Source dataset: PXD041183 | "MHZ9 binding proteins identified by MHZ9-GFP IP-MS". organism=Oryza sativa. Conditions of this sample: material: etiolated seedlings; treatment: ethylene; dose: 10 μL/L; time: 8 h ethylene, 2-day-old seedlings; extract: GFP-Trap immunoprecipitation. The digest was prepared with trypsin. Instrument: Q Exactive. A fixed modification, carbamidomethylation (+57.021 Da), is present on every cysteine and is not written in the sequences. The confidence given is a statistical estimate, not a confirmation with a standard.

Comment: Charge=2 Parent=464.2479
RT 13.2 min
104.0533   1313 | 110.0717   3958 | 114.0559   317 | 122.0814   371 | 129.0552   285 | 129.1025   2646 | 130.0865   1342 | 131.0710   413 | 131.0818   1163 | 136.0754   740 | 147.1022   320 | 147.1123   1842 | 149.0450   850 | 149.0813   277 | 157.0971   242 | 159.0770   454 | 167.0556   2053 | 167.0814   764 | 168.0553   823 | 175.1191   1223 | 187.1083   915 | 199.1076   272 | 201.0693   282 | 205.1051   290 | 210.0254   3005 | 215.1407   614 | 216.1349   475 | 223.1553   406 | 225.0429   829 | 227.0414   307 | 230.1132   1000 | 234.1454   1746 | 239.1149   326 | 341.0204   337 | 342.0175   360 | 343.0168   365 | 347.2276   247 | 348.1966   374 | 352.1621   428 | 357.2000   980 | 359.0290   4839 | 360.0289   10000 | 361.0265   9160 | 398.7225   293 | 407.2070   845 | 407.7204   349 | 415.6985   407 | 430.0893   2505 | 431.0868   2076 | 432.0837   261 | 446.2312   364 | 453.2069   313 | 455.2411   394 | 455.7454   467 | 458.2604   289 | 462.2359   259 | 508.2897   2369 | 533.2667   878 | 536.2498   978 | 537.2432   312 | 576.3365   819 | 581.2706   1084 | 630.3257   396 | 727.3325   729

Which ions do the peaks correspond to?
110.0717 → Imm-H
114.0559 → b1
129.1025 → y1-H2O
130.0865 → y1-NH3
147.1123 → y1
187.1083 → a2
216.1349 → y2-H2O
234.1454 → y2
347.2276 → y3
348.1966 → y6-H2O²⁺
352.1621 → b3
357.2000 → y6²⁺
398.7225 → y7-H2O²⁺
407.7204 → y7²⁺
453.2069 → b4
455.2411 → parent-H2O²⁺
458.2604 → y4-NH3
576.3365 → y5
581.2706 → b5

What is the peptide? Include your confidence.
(ac)-ATHTQISK (prob. 99%)

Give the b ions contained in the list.
b1, b3, b4 and b5.

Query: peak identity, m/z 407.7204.
The peak at m/z 407.7204 is assigned to y7²⁺, which represents the last 7 residues (THTQISK), charge 2+.

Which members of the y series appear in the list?
y1, y2, y3, y5, y6 and y7.